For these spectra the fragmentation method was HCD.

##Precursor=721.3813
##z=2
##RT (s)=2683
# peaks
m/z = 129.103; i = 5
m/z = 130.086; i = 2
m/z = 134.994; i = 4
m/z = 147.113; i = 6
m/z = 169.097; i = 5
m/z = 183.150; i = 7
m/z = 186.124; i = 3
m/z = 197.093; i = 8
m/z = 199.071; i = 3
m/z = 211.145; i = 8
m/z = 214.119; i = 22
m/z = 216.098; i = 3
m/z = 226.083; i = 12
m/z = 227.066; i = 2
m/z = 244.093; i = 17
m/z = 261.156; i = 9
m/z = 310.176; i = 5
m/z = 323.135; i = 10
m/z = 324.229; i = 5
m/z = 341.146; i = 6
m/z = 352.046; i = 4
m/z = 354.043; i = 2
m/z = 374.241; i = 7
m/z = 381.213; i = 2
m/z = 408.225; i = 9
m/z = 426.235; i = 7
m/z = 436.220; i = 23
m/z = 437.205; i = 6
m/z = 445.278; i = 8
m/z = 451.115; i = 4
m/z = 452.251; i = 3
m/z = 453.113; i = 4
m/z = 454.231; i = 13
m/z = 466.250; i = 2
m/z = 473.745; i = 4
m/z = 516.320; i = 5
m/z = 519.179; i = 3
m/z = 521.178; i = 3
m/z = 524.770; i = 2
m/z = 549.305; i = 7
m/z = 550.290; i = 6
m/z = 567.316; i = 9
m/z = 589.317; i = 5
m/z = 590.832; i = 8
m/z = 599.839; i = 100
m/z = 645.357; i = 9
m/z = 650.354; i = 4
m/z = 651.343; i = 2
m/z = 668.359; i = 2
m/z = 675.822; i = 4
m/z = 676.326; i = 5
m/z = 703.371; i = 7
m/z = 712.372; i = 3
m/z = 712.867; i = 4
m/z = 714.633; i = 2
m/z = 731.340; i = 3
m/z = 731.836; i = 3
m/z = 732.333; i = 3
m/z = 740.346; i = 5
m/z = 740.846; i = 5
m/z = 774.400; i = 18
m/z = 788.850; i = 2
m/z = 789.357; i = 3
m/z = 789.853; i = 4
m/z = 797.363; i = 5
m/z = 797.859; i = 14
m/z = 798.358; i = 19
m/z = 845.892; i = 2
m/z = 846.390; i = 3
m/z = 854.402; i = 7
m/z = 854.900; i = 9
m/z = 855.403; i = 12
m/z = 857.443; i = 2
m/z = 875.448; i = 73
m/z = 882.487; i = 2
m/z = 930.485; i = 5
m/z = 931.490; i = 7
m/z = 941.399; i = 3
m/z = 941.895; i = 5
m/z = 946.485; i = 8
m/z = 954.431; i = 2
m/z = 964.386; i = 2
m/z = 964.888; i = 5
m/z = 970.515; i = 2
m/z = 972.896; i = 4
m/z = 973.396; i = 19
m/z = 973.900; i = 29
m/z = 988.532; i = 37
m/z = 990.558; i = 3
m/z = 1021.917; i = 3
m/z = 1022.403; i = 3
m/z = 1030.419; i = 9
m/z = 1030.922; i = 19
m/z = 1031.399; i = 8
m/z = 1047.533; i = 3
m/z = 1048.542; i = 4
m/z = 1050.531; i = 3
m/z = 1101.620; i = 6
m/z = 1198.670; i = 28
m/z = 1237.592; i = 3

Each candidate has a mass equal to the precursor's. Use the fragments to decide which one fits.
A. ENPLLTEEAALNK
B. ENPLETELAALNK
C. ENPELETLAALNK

Result: A, ENPLLTEEAALNK.

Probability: 0.99
Assigned peaks: {"y1": 147.113, "y2": 261.156, "y3": 374.241, "y4": 445.278, "y5": 516.320, "y6": 645.357, "y7": 774.400, "y8": 875.448, "y9": 988.532, "y10": 1101.620, "y11": 1198.670, "y11++": 599.839, "b2": 244.093, "b3": 341.146, "b4": 454.231, "b5": 567.316, "b6": 668.359, "y1-H2O": 129.103, "y1-NH3": 130.086, "y8-H2O": 857.443, "y9-H2O": 970.515, "y11-H2O++": 590.832, "b2-H2O": 226.083, "b2-NH3": 227.066, "b3-H2O": 323.135, "b4-H2O": 436.220, "b4-NH3": 437.205, "b5-H2O": 549.305, "b5-NH3": 550.290, "b6-H2O": 650.354, "a2": 216.098, "a4": 426.235, "parent-H2O++": 712.372, "parent-NH3++": 712.867, "internal-PL-CO": 183.150, "internal-PL": 211.145, "internal-PLL": 324.229}